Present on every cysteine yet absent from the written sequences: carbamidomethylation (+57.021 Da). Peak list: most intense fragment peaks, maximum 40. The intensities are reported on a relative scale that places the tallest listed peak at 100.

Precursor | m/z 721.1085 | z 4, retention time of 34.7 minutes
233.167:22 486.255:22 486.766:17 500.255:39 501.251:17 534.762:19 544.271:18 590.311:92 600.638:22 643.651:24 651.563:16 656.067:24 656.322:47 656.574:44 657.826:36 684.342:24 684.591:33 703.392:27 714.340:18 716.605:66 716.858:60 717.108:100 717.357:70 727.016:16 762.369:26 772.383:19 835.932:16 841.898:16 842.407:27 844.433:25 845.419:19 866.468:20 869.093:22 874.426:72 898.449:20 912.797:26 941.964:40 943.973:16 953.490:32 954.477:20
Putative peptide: FLSHITYHSLDIDKEESYLSLNEK
Chance of being right: 0.99
Molecular formula: C130H197N31O43 | Calculated mass: 2880.4182 Da | Error: -4.6 ppm | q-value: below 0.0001 | Order taken from the database: H4-H8, I12-K14, S20-K24
Explained peaks: 717.108 -> precursor-17^4 isotope, 590.311 -> y5, 874.426 -> y22^3, 717.357 -> precursor-17^4 2nd isotope, 716.605 -> precursor-18^4, 716.858 -> precursor-17^4, 941.964 -> y16^2, 500.255 -> b8^2, 657.826 -> b11^2, 684.591 -> y23^4 isotope, 953.490 -> y8, 842.407 -> y14^2 isotope, 703.392 -> y6, 844.433 -> b7-18, 684.342 -> y23^4, 643.651 -> b16^3, 233.167 -> a2, 486.255 -> y4-17, 600.638 -> b15^3, 866.468 -> y7, 898.449 -> y15^2, 845.419 -> y21^3, 534.762 -> b9-18^2, 841.898 -> y14^2, 727.016 -> b18^3, 835.932 -> b14^2

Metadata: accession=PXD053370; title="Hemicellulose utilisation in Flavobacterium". The sample comes from Flavobacterium sp. F52. Sample details: strain: DSM2064 (UW101); material: whole cells; medium: minimal A medium with xyloglucan. The protease used was trypsin. Measured on Orbitrap Fusion.